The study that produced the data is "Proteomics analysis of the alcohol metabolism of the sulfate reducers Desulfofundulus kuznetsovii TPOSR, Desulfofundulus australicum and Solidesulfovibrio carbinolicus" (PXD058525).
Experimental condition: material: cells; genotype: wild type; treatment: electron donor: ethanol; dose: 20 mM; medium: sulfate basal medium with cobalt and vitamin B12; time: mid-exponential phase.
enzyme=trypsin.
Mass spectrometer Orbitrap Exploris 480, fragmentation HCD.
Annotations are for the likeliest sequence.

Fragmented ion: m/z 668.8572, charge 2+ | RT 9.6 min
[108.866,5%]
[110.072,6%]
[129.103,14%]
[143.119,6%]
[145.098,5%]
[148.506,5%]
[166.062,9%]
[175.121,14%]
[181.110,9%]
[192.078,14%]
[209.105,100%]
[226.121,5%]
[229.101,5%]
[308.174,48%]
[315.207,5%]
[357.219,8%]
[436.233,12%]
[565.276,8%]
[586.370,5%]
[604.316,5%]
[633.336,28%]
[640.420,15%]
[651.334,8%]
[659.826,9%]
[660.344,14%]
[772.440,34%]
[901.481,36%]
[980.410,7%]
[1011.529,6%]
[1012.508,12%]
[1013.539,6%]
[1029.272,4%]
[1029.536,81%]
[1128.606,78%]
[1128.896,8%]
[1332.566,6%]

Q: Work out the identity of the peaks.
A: 110.072 -> immonium H, 175.121 -> y1, 181.110 -> a2, 209.105 -> b2, 308.174 -> b3, 436.233 -> b4, 565.276 -> b5, 586.370 -> y6, 633.336 -> y12++, 660.344 -> p-NH3++, 772.440 -> y8, 901.481 -> y9, 1011.529 -> y10-H2O, 1012.508 -> y10-NH3, 1029.536 -> y10, 1128.606 -> y11

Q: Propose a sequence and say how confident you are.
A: AHVQEGEAVVAAR (confidence 0.99)

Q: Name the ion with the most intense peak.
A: Ion b2 is the peak at m/z 209.105: the first 2 residues (AH), charge 1+.

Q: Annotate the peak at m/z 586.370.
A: The peak at m/z 586.370 comes from y6, that is, the last 6 residues (AVVAAR), charge 1+.